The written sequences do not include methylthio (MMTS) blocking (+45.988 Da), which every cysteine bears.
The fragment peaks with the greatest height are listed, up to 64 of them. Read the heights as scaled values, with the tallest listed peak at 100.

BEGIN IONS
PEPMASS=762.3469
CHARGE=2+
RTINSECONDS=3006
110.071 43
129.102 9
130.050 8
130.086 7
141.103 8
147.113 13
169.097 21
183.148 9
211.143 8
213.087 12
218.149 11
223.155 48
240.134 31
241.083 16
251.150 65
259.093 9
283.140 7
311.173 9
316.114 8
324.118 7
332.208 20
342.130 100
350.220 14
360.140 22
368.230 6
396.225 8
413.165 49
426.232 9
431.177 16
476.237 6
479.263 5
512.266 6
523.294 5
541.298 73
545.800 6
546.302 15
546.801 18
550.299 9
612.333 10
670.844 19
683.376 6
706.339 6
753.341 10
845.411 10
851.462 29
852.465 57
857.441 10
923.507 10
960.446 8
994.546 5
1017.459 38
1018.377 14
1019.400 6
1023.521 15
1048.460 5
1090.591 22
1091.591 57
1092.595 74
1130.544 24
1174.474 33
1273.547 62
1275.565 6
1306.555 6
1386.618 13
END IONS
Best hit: HLVGVCYTEEEAK
Posterior probability: 99%
Theoretical neutral mass: 1522.6796 Da
Share of listed intensity explained: 39%
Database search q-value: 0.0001
Protein: Cytochrome c-1 (Cyc1, D3ZFQ8)
Protein positions: 135-147
Protein's organism: Rattus norvegicus
Fragment annotation: 342.130 (internal-TEE-H2O) | 251.150 (b2) | 1273.547 (y11) | 223.155 (a2) | 110.071 (imm(H)) | 1174.474 (y10) | 360.140 (internal-TEE) | 332.208 (b3-H2O) | 350.220 (b3) | 1018.377 (y8) | 1386.618 (y12) | 147.113 (y1) | 218.149 (y2) | 753.341 (parent-H2O^2+) | 129.102 (y1-H2O) | 130.086 (y1-NH3) | 1306.555 (b11) | 476.237 (y4) | 1048.460 (b9)

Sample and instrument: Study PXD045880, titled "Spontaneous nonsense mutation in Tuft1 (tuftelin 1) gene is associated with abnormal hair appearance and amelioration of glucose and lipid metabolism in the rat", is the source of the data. Sampled organism(s): Rattus norvegicus. Conditions of this sample: strain: BXH6 recombinant inbred; material: liver; genotype: Tuft1 nonsense mutant. Proteins were digested with trypsin. MS2 spectra: HCD, acquired on Orbitrap Exploris 480.